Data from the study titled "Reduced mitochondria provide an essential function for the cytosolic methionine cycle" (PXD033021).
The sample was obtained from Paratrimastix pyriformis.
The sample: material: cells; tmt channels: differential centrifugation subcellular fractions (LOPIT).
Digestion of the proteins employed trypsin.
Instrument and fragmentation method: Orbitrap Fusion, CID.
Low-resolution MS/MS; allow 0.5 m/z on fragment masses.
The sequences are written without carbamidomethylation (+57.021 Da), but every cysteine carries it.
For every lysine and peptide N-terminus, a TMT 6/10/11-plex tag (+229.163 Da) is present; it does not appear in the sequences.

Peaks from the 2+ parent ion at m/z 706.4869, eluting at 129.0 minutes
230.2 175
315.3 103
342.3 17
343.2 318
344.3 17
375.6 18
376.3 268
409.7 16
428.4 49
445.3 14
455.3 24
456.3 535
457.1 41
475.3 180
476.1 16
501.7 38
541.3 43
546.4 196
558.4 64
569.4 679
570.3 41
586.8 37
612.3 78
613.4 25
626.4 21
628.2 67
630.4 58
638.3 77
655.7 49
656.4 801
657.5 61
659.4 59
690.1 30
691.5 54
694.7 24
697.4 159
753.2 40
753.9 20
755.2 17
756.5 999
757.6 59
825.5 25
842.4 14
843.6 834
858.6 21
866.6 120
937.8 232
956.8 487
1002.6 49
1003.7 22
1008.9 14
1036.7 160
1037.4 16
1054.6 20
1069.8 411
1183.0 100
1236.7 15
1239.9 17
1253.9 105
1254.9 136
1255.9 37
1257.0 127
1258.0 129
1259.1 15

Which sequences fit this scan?
LLLSPLAVK
Assignment confidence: very strong

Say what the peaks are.
m/z 376.3: y1
m/z 475.3: y2
m/z 546.4: y3
m/z 659.4: y4
m/z 756.5: y5
m/z 843.6: y6
m/z 956.8: y7
m/z 1069.8: y8
m/z 343.2: b1
m/z 456.3: b2
m/z 569.4: b3
m/z 656.4: b4
m/z 866.6: b6
m/z 937.8: b7
m/z 1036.7: b8
m/z 825.5: y6-18
m/z 315.3: a1
m/z 428.4: a2
m/z 697.4: p-18^2+
m/z 457.1: b2 M+1
m/z 476.1: y2 M+1
m/z 570.3: b3 M+1
m/z 657.5: b4 M+1
m/z 757.6: y5 M+1